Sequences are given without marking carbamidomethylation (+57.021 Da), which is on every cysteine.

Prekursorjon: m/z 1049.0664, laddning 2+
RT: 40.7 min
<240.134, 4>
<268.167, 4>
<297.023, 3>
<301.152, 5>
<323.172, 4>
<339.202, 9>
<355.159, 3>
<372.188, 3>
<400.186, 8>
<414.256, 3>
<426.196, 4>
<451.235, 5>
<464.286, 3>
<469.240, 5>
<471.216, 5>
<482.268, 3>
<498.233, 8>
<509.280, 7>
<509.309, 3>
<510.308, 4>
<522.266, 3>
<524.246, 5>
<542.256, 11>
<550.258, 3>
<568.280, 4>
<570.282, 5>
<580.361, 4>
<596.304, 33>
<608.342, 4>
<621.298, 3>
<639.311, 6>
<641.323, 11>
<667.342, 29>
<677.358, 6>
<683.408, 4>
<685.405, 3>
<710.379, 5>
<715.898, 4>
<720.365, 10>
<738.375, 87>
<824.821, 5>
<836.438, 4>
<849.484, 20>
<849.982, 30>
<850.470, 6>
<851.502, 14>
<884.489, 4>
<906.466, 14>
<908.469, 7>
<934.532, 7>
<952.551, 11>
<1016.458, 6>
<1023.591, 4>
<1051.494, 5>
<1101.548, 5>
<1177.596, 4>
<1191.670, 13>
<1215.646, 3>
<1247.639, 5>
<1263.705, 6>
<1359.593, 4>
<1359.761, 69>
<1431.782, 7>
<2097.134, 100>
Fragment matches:
2097.13 → precursor
738.38 → b9
1359.76 → y15
596.30 → b7
849.98 → y19 2+ isotope
667.34 → b8
849.48 → y19 2+
906.47 → b11
851.50 → y9
1191.67 → y13
952.55 → y10
720.37 → b9-H2O
339.20 → int. APVA
400.19 → b5
934.53 → y21 2+
710.38 → a9
715.90 → y16 2+
268.17 → int. VAP
683.41 → y7
240.13 → int. AAP
1023.59 → y11
372.19 → a5
Sequence: GGDVAPVAAPAPAATPAPTAAVPK (prob. 90%)
Modifications: none
Elemental formula: C94H153N25O29
Monoisotopic mass: 2096.1266 Da
Error: -4.0 ppm
Observed mass: 2096.118 Da
Termini: one end was not made by the enzyme

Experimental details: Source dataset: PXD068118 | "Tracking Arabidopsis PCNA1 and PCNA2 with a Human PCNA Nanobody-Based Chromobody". Sample organism: Arabidopsis thaliana. Conditions of this sample: material: flower buds; treatment: pull-down with RFP-Trap; extract: formaldehyde cross-linked RFP-Trap immunoprecipitate. The proteins underwent trypsin digestion. The experiment used timsTOF Pro 2 as its mass spectrometer.